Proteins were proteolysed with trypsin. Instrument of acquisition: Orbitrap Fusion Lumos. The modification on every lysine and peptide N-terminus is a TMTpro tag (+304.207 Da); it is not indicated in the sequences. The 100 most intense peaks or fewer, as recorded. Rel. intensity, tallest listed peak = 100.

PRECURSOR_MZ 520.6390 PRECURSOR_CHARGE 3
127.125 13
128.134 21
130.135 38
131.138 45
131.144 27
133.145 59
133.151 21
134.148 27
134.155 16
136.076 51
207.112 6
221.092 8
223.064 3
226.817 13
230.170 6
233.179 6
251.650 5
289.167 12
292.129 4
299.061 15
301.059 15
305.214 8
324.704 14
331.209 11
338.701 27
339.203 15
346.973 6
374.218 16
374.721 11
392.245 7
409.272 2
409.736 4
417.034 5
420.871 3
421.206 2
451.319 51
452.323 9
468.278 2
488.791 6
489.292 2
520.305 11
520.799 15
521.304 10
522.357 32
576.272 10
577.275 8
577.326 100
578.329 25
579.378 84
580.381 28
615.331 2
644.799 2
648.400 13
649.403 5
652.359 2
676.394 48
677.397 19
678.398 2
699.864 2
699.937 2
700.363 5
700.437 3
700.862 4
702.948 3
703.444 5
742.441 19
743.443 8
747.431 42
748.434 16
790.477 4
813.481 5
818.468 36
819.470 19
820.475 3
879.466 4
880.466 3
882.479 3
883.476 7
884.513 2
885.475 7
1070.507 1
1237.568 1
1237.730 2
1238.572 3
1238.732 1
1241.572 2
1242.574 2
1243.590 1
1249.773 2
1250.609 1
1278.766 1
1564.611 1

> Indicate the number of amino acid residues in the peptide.
Residues: 10.

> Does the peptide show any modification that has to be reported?
None.

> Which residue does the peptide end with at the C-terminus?
Lysine (K).

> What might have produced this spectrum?
SQGVAAYGAK
Estimated probability: 99%

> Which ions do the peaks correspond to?
127.125: reporter; 128.134: reporter; 130.135: reporter; 131.138: reporter; 131.144: reporter; 133.145: reporter; 133.151: reporter; 134.148: reporter; 134.155: reporter; 136.076: imm(Y); 221.092: internal YG; 292.129: internal AYG; 305.214: tag ion; 392.245: b1; 451.319: y1; 452.323: y1 isotope; 522.357: y2; 577.326: b3; 578.329: b3 isotope; 579.378: y3; 580.381: y3 isotope; 648.400: a4; 649.403: a4 isotope; 676.394: b4; 677.397: b4 isotope; 678.398: b4 2nd isotope; 742.441: y4; 743.443: y4 isotope; 747.431: b5; 748.434: b5 isotope; 790.477: a6; 813.481: y5; 818.468: b6; 819.470: b6 isotope; 820.475: b6 2nd isotope; 884.513: y6

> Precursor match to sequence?
The theoretical m/z is 520.6394, which gives an error of -0.8 ppm.

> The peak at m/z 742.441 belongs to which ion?
The identity of the m/z 742.441 peak is y4: the last 4 residues (YGAK), charge 1+.